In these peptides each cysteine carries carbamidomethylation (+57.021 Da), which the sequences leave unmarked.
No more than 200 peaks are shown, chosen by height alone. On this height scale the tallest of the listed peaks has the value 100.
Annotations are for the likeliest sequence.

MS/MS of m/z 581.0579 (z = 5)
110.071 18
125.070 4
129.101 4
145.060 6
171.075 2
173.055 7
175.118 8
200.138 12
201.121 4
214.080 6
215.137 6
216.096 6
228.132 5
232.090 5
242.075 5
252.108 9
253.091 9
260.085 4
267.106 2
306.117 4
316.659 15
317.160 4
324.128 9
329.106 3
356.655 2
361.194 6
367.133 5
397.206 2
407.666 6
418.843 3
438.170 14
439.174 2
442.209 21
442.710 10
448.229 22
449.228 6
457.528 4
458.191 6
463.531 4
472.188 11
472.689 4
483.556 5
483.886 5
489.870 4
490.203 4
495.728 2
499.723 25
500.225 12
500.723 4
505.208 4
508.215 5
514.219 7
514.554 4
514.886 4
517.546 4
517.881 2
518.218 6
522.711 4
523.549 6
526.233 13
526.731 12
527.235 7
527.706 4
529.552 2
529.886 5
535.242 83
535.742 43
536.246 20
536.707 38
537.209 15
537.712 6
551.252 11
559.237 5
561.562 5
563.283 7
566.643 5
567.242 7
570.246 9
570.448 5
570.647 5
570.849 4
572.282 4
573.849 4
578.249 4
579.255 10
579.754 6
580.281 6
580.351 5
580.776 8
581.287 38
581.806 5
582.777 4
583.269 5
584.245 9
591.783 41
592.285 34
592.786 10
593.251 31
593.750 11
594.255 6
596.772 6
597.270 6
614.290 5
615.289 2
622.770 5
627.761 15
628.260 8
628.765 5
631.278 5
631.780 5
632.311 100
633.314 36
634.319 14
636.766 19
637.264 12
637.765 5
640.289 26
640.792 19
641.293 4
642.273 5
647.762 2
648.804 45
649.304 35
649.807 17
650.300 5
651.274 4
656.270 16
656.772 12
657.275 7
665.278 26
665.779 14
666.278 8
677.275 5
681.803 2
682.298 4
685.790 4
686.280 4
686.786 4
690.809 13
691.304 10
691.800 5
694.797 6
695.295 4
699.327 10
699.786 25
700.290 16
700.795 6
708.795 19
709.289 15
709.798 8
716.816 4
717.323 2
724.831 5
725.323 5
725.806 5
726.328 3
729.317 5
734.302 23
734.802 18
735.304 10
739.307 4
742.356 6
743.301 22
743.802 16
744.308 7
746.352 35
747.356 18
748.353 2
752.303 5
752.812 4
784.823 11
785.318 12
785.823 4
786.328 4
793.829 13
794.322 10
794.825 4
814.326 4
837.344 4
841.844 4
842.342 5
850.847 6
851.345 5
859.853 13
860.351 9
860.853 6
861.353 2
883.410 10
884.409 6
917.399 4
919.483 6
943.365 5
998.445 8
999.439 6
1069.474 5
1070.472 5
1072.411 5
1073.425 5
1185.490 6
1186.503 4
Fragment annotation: {"175.118": "y1", "361.194": "y2", "448.229": "y3", "632.311": "y5", "316.659": "y5++", "746.352": "y6", "883.410": "y7", "442.209": "y7++", "998.445": "y8", "499.723": "y8++", "1069.474": "y9", "535.242": "y9++", "591.783": "y10++", "648.804": "y11++", "699.327": "y12++", "173.055": "b2", "260.085": "b3", "677.275": "b7", "814.326": "b8", "407.666": "b8++", "943.365": "b9", "472.188": "b9++", "1072.411": "b10", "536.707": "b10++", "1185.490": "b11", "593.251": "b11++", "636.766": "b12++", "665.278": "b13++", "708.795": "b14++", "752.303": "b15++", "859.853": "b17++", "526.233": "y9-H2O++", "582.777": "y10-H2O++", "583.269": "y10-NH3++", "640.289": "y11-NH3++", "690.809": "y12-NH3++", "242.075": "b3-H2O", "329.106": "b4-H2O", "527.706": "b10-H2O++", "584.245": "b11-H2O++", "627.761": "b12-H2O++", "656.270": "b13-H2O++", "699.786": "b14-H2O++", "743.301": "b15-H2O++", "793.829": "b16-H2O++", "850.847": "b17-H2O++", "145.060": "a2", "232.090": "a3", "786.328": "a8", "200.138": "int. NL-CO", "201.121": "int. LS", "216.096": "int. TN", "228.132": "int. NL", "252.108": "int. HN", "253.091": "int. DH", "267.106": "int. HE", "324.128": "int. ADH", "367.133": "int. DHN", "438.170": "int. ADHN", "110.071": "immonium H", "317.160": "y5++ M+1", "439.174": "int. ADHN M+1", "442.710": "y7++ M+1", "449.228": "y3 M+1", "472.689": "b9++ M+1", "500.225": "y8++ M+1", "500.723": "y8++ M+2", "526.731": "y9-H2O++ M+1", "527.235": "y9-H2O++ M+2", "535.742": "y9++ M+1", "536.246": "y9++ M+2", "537.209": "b10++ M+1", "537.712": "b10++ M+2", "592.285": "y10++ M+1", "592.786": "y10++ M+2", "593.750": "b11++ M+1", "594.255": "b11++ M+2", "628.260": "b12-H2O++ M+1", "628.765": "b12-H2O++ M+2", "633.314": "y5 M+1", "634.319": "y5 M+2", "637.264": "b12++ M+1", "637.765": "b12++ M+2", "640.792": "y11-NH3++ M+1", "641.293": "y11-NH3++ M+2", "649.304": "y11++ M+1", "649.807": "y11++ M+2", "656.772": "b13-H2O++ M+1", "657.275": "b13-H2O++ M+2", "665.779": "b13++ M+1", "666.278": "b13++ M+2", "700.290": "b14-H2O++ M+1", "700.795": "b14-H2O++ M+2", "743.802": "b15-H2O++ M+1", "744.308": "b15-H2O++ M+2", "747.356": "y6 M+1", "748.353": "y6 M+2", "752.812": "b15++ M+1", "851.345": "b17-H2O++ M+1", "860.351": "b17++ M+1", "860.853": "b17++ M+2", "861.353": "b17++ M+3", "884.409": "y7 M+1", "1070.472": "y9 M+1", "1186.503": "b11 M+1"}
Match: DGSSKSDHEELSGSSTNLADHNPSSWR isolated at M+1
Conf.: 0.90
Also possible: none
Modified residues: none; Calculated mass: 2899.2605 Da; Protein: Homeobox protein Meis2 (MEIS2, O14770); Taxon: Homo sapiens; Order not shown by the fragments: D1-G2, S4-D7, P23-S24

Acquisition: The sample was obtained from Homo sapiens. enzyme=trypsin. The peptide ions were fragmented by HCD.